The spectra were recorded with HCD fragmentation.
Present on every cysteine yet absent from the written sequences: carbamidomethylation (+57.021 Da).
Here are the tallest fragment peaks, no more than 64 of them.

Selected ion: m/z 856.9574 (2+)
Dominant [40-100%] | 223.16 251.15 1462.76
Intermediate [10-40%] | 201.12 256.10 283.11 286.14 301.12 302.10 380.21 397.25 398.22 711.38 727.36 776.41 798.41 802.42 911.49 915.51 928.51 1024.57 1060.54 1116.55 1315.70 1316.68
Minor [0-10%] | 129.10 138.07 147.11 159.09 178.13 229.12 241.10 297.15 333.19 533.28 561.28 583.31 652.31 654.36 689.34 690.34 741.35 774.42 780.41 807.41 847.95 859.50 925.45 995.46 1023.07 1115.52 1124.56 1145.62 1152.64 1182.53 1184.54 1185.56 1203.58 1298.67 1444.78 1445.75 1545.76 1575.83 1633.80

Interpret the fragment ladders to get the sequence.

Precursor record: m/z 856.9574 | charge 2+ | neutral mass 1711.900 Da.

y ladder (C-terminus first), start = water + proton (19.018):
y1 147.11: +128.09 = K
y3 397.25: +250.14 = a gap (could be H + L/I, in either order)
y 583.31: +186.06 = a gap (could be W, or A + D, or E + G, in either order)
y 654.36: +71.05 = A
y 711.38: +57.02 = G
y 798.41: +87.03 = S
y 911.49: +113.08 = L/I
y 1024.57: +113.08 = L/I
y 1152.64: +128.07 = Q
y 1315.70: +163.06 = Y
y 1462.76: +147.06 = F
Gap between the last y ion and the whole peptide (MH+): 250.15 = a gap (could be H + L/I, in either order)

The b-ion series, read from the N-terminus, with a start of 1.007 (one proton):
b2 251.15: +250.14 = a gap (could be H + L/I, in either order)
b3 398.22: +147.07 = F
b4 561.28: +163.06 = Y
b5 689.34: +128.06 = Q
b6 802.42: +113.08 = L/I
b7 915.51: +113.09 = L/I
b 1316.68: +401.17 = a gap, left open
Gap from the last b ion to MH+ - H2O: 378.22 = a gap, left open

From these steps alone: <gap 250.14>FYQLLSGA<gap 186.06><gap 250.14>K. Mass does not tell L from I, so L stands for either.

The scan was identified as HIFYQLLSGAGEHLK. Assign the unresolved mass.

HI accounts for the 250.14 gap (calc. 250.143).
GE accounts for the 186.06 gap (calc. 186.064).
HL accounts for the 250.14 gap (calc. 250.143).
Total: 1711.905 Da calculated, 1711.900 Da from the precursor.

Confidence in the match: near certain, 99%
Labelled peaks: 129.10 (y1-H2O), 147.11 (y1), 201.12 (internal LS), 223.16 (a2), 251.15 (b2), 380.21 (b3-H2O), 397.25 (y3), 398.22 (b3), 533.28 (a4), 561.28 (b4), 583.31 (y5), 654.36 (y6), 689.34 (b5), 711.38 (y7), 727.36 (b13++), 780.41 (y8-H2O), 798.41 (y8), 802.42 (b6), 847.95 (precursor-H2O++), 911.49 (y9), 915.51 (b7), 1024.57 (y10), 1152.64 (y11), 1298.67 (b12-H2O), 1315.70 (y12), 1316.68 (b12), 1445.75 (y13-NH3), 1462.76 (y13)